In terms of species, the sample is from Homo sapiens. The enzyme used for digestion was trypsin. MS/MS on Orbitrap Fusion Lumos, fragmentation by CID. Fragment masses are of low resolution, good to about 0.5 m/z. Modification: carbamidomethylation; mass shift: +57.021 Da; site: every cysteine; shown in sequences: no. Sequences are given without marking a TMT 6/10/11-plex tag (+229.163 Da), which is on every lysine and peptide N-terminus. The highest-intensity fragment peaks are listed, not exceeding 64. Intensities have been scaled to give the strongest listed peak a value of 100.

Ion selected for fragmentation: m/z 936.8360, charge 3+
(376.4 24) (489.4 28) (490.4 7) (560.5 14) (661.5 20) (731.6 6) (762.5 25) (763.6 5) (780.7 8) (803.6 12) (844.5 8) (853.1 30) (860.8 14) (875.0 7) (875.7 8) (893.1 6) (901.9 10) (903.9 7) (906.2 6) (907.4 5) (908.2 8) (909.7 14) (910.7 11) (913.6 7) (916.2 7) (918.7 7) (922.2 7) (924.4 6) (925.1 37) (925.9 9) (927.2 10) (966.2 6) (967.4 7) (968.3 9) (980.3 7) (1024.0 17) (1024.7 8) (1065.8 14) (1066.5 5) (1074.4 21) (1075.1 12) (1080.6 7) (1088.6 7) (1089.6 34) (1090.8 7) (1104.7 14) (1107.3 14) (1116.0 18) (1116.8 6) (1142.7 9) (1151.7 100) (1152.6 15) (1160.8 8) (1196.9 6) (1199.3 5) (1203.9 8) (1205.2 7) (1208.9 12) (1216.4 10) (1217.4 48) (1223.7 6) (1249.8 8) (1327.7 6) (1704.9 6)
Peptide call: FLEQQTLCNNQVNDLTTALK
Confidence: near certain
PTMs: only the fixed ones | Calculated monoisotopic mass: 2807.4893 Da | Matched intensity: 58% | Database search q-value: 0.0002 | From protein: Small kinetochore-associated protein (KNSTRN, Q9Y448) | Protein positions: 289-308 | Taxon: Homo sapiens | Measured neutral mass: 2807.486 Da | Order not fixed by the main ion series: F1-L2, E3-L7, N9-Q11, N13-D14
Assigned peaks:
- y(1), 376.4
- y(2), 489.4
- y(3), 560.5
- y(4), 661.5
- y(5), 762.5
- y(6), 875.7
- y(8), 1104.7
- y(9), 1203.9
- y(12)^2, 780.7
- y(13)^2, 860.8
- b(2), 490.4
- b(7), 1089.6
- b(8), 1249.8
- b(11)^2, 803.6
- b(12), 1704.9
- b(12)^2, 853.1
- b(15)^2, 1024.0
- b(18)^2, 1160.8
- b(19)^2, 1217.4
- y(14)-H2O^2, 908.2
- b(16)-H2O^2, 1065.8
- b(17)-H2O^2, 1116.0
- b(18)-H2O^2, 1151.7
- y(5) isotope, 763.6
- b(7) isotope, 1090.8